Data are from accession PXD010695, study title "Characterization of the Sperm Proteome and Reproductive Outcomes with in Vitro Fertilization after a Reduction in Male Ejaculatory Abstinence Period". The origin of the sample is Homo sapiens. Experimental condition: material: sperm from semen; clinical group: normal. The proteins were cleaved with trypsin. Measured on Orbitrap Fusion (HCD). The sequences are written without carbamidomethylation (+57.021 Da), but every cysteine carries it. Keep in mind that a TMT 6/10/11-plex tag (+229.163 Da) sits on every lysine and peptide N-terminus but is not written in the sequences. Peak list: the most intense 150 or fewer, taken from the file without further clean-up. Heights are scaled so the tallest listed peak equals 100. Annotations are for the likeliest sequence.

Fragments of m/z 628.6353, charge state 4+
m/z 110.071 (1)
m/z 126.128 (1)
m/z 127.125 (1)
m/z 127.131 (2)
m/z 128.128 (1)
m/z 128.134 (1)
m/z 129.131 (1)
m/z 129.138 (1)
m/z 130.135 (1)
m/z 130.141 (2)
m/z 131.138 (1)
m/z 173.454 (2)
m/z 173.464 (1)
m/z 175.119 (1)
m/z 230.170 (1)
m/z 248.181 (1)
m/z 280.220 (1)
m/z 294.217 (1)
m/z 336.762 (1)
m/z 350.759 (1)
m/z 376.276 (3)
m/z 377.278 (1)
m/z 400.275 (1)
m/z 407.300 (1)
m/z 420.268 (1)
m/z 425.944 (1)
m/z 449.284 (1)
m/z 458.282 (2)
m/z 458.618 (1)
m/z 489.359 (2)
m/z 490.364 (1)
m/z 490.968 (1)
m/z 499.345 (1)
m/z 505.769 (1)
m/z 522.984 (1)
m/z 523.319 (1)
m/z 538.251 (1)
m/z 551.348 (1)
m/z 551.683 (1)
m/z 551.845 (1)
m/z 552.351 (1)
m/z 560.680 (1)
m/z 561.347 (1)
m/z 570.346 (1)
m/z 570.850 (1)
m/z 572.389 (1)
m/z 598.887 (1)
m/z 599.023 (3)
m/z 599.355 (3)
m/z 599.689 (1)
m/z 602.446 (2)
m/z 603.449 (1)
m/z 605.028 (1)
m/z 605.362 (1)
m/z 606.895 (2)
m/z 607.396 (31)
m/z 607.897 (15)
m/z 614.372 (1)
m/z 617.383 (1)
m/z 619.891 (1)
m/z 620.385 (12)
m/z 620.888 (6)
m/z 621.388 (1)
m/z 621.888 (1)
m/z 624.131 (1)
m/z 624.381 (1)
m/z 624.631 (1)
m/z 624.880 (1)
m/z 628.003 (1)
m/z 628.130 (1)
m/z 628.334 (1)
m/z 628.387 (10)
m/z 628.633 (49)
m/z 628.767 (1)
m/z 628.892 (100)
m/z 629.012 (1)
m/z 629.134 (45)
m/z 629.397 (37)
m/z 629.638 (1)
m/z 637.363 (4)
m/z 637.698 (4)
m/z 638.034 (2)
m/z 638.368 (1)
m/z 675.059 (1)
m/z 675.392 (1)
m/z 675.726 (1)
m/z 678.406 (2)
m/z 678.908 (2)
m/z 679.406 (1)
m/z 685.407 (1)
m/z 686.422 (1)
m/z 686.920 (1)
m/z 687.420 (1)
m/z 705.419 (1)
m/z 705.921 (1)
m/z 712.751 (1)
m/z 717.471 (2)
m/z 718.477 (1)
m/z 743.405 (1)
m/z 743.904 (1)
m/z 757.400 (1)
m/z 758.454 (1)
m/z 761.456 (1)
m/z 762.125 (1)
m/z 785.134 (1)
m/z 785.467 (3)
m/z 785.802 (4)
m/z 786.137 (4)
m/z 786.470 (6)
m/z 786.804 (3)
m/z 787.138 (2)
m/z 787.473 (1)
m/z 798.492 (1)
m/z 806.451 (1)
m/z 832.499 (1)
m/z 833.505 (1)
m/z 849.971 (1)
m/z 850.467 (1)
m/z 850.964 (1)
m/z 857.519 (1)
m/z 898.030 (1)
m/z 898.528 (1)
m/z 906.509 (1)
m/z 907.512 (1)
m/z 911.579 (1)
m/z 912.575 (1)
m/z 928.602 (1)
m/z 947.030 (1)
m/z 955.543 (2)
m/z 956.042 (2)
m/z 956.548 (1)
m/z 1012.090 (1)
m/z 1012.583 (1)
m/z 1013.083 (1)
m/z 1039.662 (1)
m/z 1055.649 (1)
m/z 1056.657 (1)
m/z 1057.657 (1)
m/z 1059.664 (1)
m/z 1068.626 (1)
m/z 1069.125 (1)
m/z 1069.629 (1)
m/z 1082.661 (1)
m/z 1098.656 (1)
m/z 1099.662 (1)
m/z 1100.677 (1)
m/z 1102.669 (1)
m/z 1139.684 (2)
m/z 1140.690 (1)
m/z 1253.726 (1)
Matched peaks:
y1: 376.276
y2: 489.359
y3: 602.446
y4: 717.471
y5: 832.499
y8: 1139.684
y8(2+): 570.346
y9: 1253.726
y10(2+): 705.419
y12(2+): 806.451
y13(2+): 849.971
y14(2+): 906.509
b1(2+): 294.217
b2(2+): 350.759
b3(2+): 407.300
b6(2+): 551.845
b7(3+): 420.268
b8(2+): 686.920
b8(3+): 458.282
b10(3+): 522.984
b11(3+): 560.680
b12(2+): 898.030
b12(3+): 599.023
b13(2+): 955.543
b13(3+): 637.363
b14(2+): 1012.090
b14(3+): 675.059
b15(2+): 1068.626
b15(3+): 712.751
y8-H2O(2+): 561.347
b8-NH3(2+): 678.406
b13-NH3(2+): 947.030
parent-H2O(4+): 624.131
parent-NH3(4+): 624.381
parent(4+): 628.633
internal PPIDD: 538.251
intact tag: 230.170
reporter ion: 126.128
reporter ion: 127.125
reporter ion: 127.131
reporter ion: 128.128
reporter ion: 128.134
reporter ion: 129.131
reporter ion: 129.138
reporter ion: 130.135
reporter ion: 130.141
reporter ion: 131.138
y1 M+1: 377.278
b8(3+) M+1: 458.618
y2 M+1: 490.364
b10(3+) M+1: 523.319
b6(2+) M+1: 552.351
y8(2+) M+1: 570.850
b12(3+) M+1: 599.355
b12(3+) M+2: 599.689
y3 M+1: 603.449
parent-NH3(4+) M+1: 624.631
parent-NH3(4+) M+2: 624.880
b13(3+) M+1: 637.698
b13(3+) M+2: 638.034
b13(3+) M+3: 638.368
b14(3+) M+1: 675.392
b14(3+) M+2: 675.726
b8-NH3(2+) M+1: 678.908
b8-NH3(2+) M+2: 679.406
b8(2+) M+1: 687.420
y10(2+) M+1: 705.921
y4 M+1: 718.477
y5 M+1: 833.505
y13(2+) M+1: 850.467
y13(2+) M+2: 850.964
b12(2+) M+1: 898.528
b13(2+) M+1: 956.042
b13(2+) M+2: 956.548
b14(2+) M+1: 1012.583
b14(2+) M+2: 1013.083
b15(2+) M+1: 1069.125
b15(2+) M+2: 1069.629
y8 M+1: 1140.690
Assignment: KLLSSDRNPPIDDLIK
Probability: 99%
Mods: only the fixed ones
Elemental formula: C104[13C]12H198N25[15N]3O32
Calculated monoisotopic mass: 2510.5041 Da
Share of listed intensity explained: 30%
Backbone bonds with an ion: 13 of 15
Neutral mass: 2510.512 Da
Order not fixed by the main ion series: S5-D6